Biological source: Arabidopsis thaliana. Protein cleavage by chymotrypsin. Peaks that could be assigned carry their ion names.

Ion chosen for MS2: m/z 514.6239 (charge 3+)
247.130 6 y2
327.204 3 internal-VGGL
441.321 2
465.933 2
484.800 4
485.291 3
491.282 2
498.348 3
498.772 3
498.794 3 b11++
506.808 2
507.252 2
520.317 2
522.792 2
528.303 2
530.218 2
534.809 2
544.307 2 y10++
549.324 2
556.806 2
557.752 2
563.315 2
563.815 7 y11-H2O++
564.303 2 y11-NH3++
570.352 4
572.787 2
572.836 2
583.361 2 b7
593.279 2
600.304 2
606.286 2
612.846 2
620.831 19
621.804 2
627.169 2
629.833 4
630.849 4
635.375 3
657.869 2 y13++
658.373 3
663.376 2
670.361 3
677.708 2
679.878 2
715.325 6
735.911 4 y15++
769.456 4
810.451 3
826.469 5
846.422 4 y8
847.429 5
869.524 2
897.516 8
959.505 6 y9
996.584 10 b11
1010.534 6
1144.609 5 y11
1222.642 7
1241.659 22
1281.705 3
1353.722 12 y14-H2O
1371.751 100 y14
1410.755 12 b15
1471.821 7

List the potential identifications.
AVGGLGKLGKDAVEDL (near certain, 99%)